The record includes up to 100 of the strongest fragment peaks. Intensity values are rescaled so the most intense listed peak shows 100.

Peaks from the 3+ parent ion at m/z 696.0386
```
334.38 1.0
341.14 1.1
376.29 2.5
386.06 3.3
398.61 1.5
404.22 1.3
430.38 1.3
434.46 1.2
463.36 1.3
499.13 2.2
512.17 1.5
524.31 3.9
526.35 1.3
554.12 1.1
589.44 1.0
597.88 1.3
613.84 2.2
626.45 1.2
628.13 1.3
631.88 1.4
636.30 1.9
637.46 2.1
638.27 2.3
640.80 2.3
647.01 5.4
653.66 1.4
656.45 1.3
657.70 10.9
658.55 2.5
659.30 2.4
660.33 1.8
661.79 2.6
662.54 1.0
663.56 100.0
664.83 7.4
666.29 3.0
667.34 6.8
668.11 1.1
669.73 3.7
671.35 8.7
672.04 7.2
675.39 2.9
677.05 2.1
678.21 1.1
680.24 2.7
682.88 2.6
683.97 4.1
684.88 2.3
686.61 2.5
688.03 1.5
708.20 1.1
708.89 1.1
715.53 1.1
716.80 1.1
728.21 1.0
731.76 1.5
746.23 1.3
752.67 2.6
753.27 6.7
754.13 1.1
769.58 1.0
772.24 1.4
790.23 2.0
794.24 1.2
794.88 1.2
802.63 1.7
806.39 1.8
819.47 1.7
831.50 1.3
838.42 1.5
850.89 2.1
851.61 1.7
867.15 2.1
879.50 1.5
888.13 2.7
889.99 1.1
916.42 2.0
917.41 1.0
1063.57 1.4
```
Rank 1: [TMT6plex]-RLS[Phospho]VEESGLGLHLGPGR 0.98
Modifications: a TMT 6/10/11-plex tag on the N-terminus and phosphorylation on S3
Elemental formula: C84[13C]4H150N26[15N]O29P
Error: +0.2 ppm
Bond coverage: 2 of 16
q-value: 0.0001
Protein: Ankyrin repeat domain-containing protein SOWAHA (Sowaha, Q8BLS7)
Protein positions: 256-272
Organism: Mus musculus
Measured neutral mass: 2085.094 Da
Labelled peaks:
638.27: a(3)
640.80: b(9)++
663.56: precursor-H3PO4+++
666.29: b(3)
667.34: b(4)-H3PO4
677.05: b(11)-H3PO4++

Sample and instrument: Derived from Mus musculus. Recorded for this sample: material: striatum; treatment: L-DOPA; extract: phosphopeptide enrichment (Fe-NTA). The digestion used trypsin. For these measurements the instrument was Orbitrap Fusion and fragmentation was done by CID. Fragments were measured at unit resolution, so match them within 0.5 m/z.